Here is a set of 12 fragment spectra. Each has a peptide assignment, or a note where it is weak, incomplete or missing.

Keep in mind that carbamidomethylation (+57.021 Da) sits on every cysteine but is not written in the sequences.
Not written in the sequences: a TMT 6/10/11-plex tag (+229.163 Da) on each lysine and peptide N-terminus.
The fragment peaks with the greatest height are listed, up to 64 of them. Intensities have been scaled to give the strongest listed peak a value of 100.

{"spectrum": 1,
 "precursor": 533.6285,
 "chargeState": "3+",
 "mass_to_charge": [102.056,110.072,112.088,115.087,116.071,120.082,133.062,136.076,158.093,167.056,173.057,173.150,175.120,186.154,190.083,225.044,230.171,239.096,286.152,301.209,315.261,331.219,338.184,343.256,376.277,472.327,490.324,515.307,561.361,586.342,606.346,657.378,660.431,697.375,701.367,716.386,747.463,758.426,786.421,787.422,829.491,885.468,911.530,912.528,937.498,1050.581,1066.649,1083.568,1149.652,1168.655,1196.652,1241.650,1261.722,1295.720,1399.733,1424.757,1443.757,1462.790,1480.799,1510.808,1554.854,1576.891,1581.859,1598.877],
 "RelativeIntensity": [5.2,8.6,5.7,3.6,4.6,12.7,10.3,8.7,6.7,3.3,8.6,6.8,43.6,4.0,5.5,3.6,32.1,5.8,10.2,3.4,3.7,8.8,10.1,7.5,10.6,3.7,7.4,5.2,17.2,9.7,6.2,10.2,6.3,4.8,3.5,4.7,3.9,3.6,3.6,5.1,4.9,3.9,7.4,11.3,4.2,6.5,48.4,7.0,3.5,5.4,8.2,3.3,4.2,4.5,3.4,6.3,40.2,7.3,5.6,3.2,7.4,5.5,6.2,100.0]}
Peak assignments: no assignments
Leading candidate: unassigned

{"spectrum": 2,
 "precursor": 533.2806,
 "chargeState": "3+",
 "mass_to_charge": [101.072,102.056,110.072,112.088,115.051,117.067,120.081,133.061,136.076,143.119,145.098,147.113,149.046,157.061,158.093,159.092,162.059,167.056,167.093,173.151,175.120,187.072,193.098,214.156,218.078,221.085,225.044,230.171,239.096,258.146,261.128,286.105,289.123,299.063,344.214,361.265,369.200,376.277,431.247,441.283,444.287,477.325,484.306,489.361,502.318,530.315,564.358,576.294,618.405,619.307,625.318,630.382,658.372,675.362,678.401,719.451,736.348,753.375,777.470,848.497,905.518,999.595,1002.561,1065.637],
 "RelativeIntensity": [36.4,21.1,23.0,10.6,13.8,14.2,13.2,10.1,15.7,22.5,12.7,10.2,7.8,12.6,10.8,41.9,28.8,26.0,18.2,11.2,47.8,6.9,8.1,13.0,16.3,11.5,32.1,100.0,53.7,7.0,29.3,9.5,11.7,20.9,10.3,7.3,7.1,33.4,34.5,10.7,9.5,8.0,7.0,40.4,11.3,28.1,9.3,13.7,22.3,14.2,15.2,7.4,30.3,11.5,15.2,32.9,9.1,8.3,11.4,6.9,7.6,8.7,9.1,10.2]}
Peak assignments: 175.120 y1, 369.200 y3, 625.318 y5, 753.375 y6, 344.214 b1, 431.247 b2, 530.315 b3, 658.372 b4, 158.093 y1-NH3, 736.348 y6-NH3, 502.318 a3, 630.382 a4, 101.072 imm Q, 110.072 imm H, 112.088 imm R-NH3, 159.092 imm W, 230.171 whole tag
Leading candidate: NSVQWQQQGHR isolated at M+1
ID confidence: 0.99
Also possible: -
Modified residues: only the fixed ones
Protein match: Xanthine and CO dehydrogenase, maturation factor (coxF, Q0KEI8)

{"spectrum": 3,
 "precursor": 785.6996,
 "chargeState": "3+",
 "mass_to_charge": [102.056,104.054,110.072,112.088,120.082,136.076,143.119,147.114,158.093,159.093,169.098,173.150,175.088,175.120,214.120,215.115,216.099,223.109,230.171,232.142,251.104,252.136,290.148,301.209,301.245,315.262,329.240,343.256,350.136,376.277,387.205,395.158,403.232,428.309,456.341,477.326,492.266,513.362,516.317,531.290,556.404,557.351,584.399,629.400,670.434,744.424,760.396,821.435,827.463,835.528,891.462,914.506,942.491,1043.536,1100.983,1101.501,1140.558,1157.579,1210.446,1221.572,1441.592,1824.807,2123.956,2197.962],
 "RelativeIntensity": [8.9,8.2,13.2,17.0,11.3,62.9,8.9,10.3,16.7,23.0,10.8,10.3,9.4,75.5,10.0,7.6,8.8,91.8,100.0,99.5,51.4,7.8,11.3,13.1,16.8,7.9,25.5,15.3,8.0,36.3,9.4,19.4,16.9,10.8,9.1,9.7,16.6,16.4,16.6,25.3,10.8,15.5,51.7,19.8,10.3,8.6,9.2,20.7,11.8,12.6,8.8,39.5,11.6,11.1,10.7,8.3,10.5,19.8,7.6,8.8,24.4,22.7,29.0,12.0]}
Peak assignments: 175.120 y1, 232.142 y2, 531.290 y5, 1441.592 y13, 329.240 b1, 428.309 b2, 557.351 b3, 670.434 b4, 914.506 b6, 1824.807 b14, 2123.956 b17, 158.093 y1-NH3, 215.115 y2-NH3, 301.245 a1, 102.056 imm E, 104.054 imm M, 112.088 imm R-NH3, 230.171 whole tag
Leading candidate: VVELEDMPAESEEDAIDGR, carrying a sodium ion in place of a proton (+21.982 Da) at an undetermined site
ID confidence: 0.40
Also possible: -

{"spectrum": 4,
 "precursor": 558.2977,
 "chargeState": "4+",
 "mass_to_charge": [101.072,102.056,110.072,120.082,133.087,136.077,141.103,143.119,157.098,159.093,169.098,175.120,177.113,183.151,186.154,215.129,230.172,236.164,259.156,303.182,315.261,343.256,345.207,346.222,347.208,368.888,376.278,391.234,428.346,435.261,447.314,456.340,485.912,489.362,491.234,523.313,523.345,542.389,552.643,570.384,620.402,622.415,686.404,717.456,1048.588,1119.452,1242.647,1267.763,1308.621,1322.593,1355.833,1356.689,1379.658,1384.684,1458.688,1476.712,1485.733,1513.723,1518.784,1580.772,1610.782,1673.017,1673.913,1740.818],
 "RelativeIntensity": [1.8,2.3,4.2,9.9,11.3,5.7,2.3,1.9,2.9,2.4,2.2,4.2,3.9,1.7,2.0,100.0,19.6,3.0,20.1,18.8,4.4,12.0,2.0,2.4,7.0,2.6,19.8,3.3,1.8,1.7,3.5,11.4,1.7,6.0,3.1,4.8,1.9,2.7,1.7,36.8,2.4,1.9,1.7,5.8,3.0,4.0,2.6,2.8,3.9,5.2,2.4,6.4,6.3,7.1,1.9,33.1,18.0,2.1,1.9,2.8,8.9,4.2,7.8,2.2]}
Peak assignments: 376.278 y1, 489.362 y2, 620.402 y3, 717.456 y4, 1308.621 y8, 1379.658 y9, 1476.712 y10, 343.256 b1, 456.340 b2, 570.384 b3, 1513.723 b11, 1610.782 b12, 491.234 y6-NH3 2+, 315.261 a1, 428.346 a2, 542.389 a3, 1485.733 a11, 120.082 imm F, 136.077 imm Y, 230.172 whole tag
Leading candidate: LINPSPAFYNEPMLK and a calcium ion in place of two protons (+37.947 Da), position not fixed by the fragments
ID confidence: 0.90
Also possible: -
Protein match: Acetylornithine aminotransferase (argD, Q0K7C1)

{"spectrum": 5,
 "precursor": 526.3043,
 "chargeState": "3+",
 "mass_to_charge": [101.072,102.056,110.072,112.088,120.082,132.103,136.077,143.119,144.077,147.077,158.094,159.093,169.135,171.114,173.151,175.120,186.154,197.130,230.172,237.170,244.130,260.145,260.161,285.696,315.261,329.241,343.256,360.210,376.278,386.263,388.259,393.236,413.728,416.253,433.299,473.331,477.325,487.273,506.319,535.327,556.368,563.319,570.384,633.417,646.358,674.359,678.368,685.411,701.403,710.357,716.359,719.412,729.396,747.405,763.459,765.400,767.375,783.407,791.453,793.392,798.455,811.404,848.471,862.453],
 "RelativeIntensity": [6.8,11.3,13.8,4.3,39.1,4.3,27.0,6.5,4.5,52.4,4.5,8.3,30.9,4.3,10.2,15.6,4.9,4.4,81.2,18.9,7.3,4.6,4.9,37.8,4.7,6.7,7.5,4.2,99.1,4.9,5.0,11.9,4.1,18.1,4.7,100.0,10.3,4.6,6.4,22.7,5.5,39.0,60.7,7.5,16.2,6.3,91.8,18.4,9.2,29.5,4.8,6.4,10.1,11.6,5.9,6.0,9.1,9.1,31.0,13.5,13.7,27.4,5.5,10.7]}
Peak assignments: 376.278 y1, 473.331 y2, 237.170 y2 2+, 570.384 y3, 285.696 y3 2+, 416.253 b1, 563.319 b2, 710.357 b3, 811.404 b4, 646.358 b3-CH4SO, 747.405 b4-CH4SO, 793.392 b4-H2O, 388.259 a1, 535.327 a2, 783.407 a4, 169.135 PV-CO internal, 197.130 PV internal, 120.082 imm F, 159.093 imm W, 230.172 whole tag
Leading candidate: WFM(+15.99)TPVPPK
ID confidence: 0.99
Also possible: -
Modified residues: oxidation on M3
Precursor error: +1.4 ppm
Protein match: ABC-type transporter, periplasmic component: PAAT family (H16_A0472, Q0KEE9)

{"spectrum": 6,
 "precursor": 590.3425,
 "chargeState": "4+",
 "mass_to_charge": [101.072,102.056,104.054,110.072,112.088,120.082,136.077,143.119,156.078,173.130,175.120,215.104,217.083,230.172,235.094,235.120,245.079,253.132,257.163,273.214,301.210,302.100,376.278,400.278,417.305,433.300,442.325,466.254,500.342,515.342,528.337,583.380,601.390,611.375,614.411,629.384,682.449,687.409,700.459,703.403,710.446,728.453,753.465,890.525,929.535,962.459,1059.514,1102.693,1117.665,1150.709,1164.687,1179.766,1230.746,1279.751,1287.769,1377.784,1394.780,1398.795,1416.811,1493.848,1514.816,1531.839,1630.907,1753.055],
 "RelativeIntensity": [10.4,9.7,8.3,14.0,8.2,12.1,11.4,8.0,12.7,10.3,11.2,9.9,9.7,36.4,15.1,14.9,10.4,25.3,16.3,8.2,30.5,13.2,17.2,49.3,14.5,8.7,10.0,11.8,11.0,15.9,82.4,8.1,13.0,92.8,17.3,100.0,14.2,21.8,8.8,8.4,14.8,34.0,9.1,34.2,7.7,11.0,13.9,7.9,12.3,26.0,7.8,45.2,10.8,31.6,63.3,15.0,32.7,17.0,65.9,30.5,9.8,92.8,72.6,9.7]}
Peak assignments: 156.078 y1, 253.132 y2, 466.254 y4, 890.525 y8, 1117.665 y10, 1230.746 y11, 1287.769 y12, 1416.811 y13, 1531.839 y14, 1630.907 y15, 301.210 b1, 400.278 b2, 528.337 b3, 629.384 b4, 728.453 b5, 235.120 y2-H2O, 1398.795 y13-H2O, 1514.816 y14-NH3, 611.375 b4-H2O, 710.446 b5-H2O, 273.214 a1, 500.342 a3, 601.390 a4, 700.459 a5, 215.104 VD internal, 217.083 DE-CO internal, 245.079 DE internal, 302.100 DEG internal, 101.072 imm Q, 102.056 imm E, 110.072 imm H, 112.088 imm R-NH3, 230.172 whole tag
Leading candidate: AVQTVVDEGLARPTLIGRPH
ID confidence: 0.99
Also possible: -
Modified residues: only the fixed ones
Precursor error: +1.1 ppm
Protein match: Malic enzyme (NADP) (maeB, Q0KCX7)
Specificity: one end was not made by the enzyme

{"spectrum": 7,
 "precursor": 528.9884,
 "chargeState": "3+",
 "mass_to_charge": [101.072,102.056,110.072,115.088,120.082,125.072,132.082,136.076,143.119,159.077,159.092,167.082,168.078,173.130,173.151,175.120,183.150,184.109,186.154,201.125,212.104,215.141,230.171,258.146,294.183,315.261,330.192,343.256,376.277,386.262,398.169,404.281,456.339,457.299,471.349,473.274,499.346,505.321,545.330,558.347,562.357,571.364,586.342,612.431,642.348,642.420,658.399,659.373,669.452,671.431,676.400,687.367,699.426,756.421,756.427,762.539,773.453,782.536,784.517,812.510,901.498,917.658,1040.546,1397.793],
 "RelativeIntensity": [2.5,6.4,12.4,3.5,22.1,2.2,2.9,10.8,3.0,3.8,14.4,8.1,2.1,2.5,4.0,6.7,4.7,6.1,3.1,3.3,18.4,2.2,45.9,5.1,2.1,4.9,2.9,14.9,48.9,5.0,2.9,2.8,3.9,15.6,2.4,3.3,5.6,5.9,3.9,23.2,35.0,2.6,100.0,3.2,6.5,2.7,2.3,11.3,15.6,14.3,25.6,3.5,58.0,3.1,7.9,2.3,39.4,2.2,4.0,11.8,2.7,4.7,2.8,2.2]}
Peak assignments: 376.277 y1, 562.357 y2, 676.400 y3, 773.453 y4, 343.256 b1, 457.299 b2, 586.342 b3, 699.426 b4, 812.510 b5, 545.330 y2-NH3, 659.373 y3-NH3, 330.192 y3-NH3 2+, 756.421 y4-NH3, 315.261 a1, 558.347 a3, 671.431 a4, 784.517 a5, 184.109 PN-CO internal, 212.104 PN internal, 102.056 imm E, 159.092 imm W, 230.171 whole tag
Leading candidate: LNELIPNWK
ID confidence: 0.99
Also possible: -
Modified residues: only the fixed ones
Precursor error: -0.5 ppm
Protein match: Electron transfer flavoprotein-ubiquinone oxidoreductase (fixC, Q0KC07)
Specificity: one end was not made by the enzyme

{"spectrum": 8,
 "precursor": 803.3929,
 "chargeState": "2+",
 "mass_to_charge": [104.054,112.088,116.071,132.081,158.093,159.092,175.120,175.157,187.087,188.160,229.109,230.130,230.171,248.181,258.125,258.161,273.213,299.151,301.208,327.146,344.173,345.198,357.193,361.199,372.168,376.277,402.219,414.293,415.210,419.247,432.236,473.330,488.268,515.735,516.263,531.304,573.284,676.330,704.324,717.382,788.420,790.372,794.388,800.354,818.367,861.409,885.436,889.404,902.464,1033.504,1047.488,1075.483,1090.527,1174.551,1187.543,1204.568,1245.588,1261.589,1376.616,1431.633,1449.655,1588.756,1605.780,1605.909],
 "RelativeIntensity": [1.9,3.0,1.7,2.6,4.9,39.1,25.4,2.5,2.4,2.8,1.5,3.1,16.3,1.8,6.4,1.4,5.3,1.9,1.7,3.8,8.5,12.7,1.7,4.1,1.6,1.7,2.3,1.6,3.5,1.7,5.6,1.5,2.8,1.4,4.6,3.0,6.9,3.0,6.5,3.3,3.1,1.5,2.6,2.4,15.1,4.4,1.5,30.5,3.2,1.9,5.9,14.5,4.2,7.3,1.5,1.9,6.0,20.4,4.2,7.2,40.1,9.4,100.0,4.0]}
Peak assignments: 175.120 y1, 361.199 y2, 432.236 y3, 531.304 y4, 717.382 y5, 788.420 y6, 902.464 y7, 1033.504 y8, 1090.527 y9, 1204.568 y10, 1261.589 y11, 345.198 b1, 402.219 b2, 516.263 b3, 573.284 b4, 704.324 b5, 818.367 b6, 889.404 b7, 1075.483 b8, 1174.551 b9, 1245.588 b10, 158.093 y1-NH3, 344.173 y2-NH3, 415.210 y3-NH3, 885.436 y7-NH3, 1187.543 y10-NH3, 800.354 b6-H2O, 488.268 a3, 676.330 a5, 790.372 a6, 861.409 a7, 1047.488 a8, 794.388 precursor-H2O 2+, 1605.780 precursor, 230.130 AW-CO internal, 258.125 AW internal, 357.193 AWV internal, 372.168 NAW internal, 104.054 imm M, 112.088 imm R-NH3, 159.092 imm W, 230.171 whole tag
Leading candidate: DGNGMNAWVAWR
ID confidence: 0.99
Also possible: -
Modified residues: only the fixed ones
Precursor error: -0.5 ppm
Protein match: Lysozyme C (LYZ, P00698)
Specificity: one end was not made by the enzyme

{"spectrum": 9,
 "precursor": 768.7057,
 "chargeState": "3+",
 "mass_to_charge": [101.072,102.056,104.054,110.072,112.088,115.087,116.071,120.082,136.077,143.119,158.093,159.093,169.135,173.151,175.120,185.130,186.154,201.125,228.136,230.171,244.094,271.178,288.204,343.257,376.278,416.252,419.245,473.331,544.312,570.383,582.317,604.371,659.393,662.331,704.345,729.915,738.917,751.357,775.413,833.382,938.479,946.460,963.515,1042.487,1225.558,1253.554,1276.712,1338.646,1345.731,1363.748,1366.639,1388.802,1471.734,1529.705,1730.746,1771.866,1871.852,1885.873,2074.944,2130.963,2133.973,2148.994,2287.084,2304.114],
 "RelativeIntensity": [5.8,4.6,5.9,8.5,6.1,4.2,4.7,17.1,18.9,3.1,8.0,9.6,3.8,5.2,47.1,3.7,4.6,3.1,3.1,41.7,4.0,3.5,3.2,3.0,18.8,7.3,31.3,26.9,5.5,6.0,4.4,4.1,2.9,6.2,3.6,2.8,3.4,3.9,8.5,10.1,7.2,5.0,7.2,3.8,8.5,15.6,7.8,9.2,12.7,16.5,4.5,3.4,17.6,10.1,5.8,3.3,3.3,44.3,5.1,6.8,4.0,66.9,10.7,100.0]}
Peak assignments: no assignments
Leading candidate: unidentified

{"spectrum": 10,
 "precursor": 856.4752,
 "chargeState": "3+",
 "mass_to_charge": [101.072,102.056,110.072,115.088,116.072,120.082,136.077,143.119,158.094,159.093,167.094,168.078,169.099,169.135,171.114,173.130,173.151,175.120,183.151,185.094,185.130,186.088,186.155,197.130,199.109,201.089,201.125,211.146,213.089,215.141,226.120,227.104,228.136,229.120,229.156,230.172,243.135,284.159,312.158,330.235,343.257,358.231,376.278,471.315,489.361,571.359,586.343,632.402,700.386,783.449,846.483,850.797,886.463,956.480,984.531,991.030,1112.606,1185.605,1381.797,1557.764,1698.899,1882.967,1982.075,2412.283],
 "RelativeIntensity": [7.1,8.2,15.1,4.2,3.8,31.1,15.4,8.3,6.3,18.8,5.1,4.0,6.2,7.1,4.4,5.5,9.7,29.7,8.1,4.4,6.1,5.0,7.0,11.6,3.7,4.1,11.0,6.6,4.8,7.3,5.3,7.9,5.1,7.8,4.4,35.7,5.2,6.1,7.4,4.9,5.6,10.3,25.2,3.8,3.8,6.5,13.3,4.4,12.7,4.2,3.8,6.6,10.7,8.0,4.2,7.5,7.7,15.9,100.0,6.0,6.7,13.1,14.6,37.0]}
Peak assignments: 175.120 y1, 571.359 y5, 1112.606 y10, 1381.797 y12, 991.030 y17 2+, 358.231 b1, 471.315 b2, 586.343 b3, 700.386 b4, 886.463 b5, 1185.605 b8, 1882.967 b14, 158.094 y1-NH3, 330.235 a1, 284.159 PVS internal, 101.072 imm Q, 102.056 imm E, 159.093 imm W, 230.172 whole tag
Leading candidate: QLDNWIADLRENANLPVSLR isolated at M+1
ID confidence: 0.90
Also possible: -
Modified residues: only the fixed ones
Protein match: Class I SAM-dependent methyltransferase (H16_A2803, Q0K7Y9)

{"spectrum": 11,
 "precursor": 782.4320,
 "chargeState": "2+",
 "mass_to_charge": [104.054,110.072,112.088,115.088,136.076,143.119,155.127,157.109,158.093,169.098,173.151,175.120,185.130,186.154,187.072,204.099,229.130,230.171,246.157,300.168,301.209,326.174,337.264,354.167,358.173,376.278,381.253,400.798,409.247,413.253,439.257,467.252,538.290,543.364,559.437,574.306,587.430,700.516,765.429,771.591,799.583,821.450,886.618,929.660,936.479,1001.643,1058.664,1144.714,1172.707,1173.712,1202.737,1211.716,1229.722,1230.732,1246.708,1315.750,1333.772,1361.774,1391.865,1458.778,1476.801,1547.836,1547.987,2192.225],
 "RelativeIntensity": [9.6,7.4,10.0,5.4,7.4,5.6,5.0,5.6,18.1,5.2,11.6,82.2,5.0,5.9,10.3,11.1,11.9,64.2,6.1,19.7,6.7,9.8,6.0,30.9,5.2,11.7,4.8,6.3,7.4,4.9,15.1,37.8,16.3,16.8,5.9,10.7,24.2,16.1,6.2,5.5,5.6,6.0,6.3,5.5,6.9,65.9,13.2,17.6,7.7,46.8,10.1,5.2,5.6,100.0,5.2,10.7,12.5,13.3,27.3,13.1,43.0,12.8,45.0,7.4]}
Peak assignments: 204.099 y2, 587.430 b1, 700.516 b2, 799.583 b3, 886.618 b4, 1001.643 b5, 1058.664 b6, 1172.707 b7, 1229.722 b8, 187.072 y2-NH3, 1211.716 b8-H2O, 559.437 a1, 771.591 a3, 1144.714 a7, 104.054 imm M, 230.171 whole tag
Leading candidate: KIVSDGNGMNA
ID confidence: 0.99
Also possible: -
Modified residues: only the fixed ones
Precursor error: +0.1 ppm
Protein match: Lysozyme C (LYZ, P00698)
Specificity: one end was not made by the enzyme

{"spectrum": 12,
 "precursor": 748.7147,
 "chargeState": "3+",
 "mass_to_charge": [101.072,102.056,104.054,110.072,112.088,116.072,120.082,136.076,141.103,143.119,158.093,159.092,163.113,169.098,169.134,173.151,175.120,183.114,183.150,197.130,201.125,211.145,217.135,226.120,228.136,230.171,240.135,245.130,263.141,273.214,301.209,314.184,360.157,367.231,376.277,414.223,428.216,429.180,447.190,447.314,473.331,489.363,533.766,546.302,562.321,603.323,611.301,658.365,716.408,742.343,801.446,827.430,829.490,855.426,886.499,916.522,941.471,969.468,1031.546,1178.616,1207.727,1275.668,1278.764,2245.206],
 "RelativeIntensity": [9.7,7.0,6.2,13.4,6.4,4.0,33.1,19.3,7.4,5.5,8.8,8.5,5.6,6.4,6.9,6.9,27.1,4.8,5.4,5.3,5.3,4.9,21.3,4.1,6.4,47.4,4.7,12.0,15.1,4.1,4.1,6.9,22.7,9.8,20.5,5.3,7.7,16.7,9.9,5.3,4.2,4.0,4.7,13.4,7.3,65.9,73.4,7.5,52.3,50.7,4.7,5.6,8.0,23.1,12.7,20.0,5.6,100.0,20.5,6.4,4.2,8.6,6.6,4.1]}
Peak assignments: 175.120 y1, 546.302 y6, 603.323 y7, 716.408 y8, 829.490 y9, 916.522 y10, 1031.546 y11, 1178.616 y12, 1275.668 y13, 367.231 b1, 611.301 b3, 742.343 b4, 855.426 b5, 428.216 b5 2+, 969.468 b6, 533.766 b7 2+, 158.093 y1-NH3, 827.430 a5, 941.471 a6, 183.114 SL-H2O internal, 201.125 SL internal, 217.135 PF-CO internal, 228.136 LN internal, 245.130 PF internal, 360.157 DML internal, 447.190 PFDS internal, 104.054 imm M, 110.072 imm H, 112.088 imm R-NH3, 120.082 imm F, 230.171 whole tag
Leading candidate: HQ(+0.98)DMLNPFDSLLGGGGLSR
ID confidence: 0.98
Also possible: -
Modified residues: deamidation on Q2
Precursor error: +0.7 ppm
Protein match: ATP-dependent Clp protease ATP-binding subunit (clpC2, Q0K1F3)

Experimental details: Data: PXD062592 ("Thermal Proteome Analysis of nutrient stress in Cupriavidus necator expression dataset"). Sample: Cupriavidus necator H16. Peptides were generated by digestion with trypsin. MS/MS acquired on Q Exactive. Peaks come from MaxQuant's processed lists, in which most multiply charged fragments are given as 1+.